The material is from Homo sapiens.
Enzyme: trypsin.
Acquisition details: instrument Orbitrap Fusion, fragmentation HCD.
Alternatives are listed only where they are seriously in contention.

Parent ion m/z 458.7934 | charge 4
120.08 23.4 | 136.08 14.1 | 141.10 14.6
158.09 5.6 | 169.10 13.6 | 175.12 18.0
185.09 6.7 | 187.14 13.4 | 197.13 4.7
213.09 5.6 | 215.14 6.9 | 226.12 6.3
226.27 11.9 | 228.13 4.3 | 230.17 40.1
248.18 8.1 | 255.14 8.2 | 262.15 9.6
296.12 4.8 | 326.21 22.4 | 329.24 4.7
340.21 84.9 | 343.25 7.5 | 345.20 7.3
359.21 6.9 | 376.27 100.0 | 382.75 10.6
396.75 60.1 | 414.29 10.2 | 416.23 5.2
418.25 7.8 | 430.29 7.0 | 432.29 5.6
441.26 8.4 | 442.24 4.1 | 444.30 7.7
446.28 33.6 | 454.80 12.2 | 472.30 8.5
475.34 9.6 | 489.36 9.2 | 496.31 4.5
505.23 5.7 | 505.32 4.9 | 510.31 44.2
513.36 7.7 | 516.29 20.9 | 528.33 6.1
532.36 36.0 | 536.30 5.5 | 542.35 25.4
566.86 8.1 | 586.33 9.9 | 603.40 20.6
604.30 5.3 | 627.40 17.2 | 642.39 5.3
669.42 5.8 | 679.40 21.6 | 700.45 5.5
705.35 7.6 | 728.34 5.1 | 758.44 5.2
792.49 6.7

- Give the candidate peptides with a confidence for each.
  [+229.1629]-LAAGHLVQLPAGVK[+229.1629] [0.99]

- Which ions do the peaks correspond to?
  141.10 PA-CO internal
169.10 PA internal
226.12 PAG internal
228.13 VQ internal
230.17 intact tag
340.21 b5++
343.25 b1
376.27 y1
396.75 b6++
414.29 b2
446.28 b7++
475.34 y2
510.31 b8++
532.36 y3
542.35 b4
566.86 b9++
603.40 y4
642.39 b11-NH3++
679.40 b5
792.49 b6

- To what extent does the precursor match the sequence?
  The calculated value is m/z 458.7935, and the resulting error is -0.2 ppm.

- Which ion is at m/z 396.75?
  m/z 396.75 = b6++; the first 6 residues (LAAGHL), charge 2+.

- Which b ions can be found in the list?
  b1, b2, b4, b5, b6, b7, b8 and b9.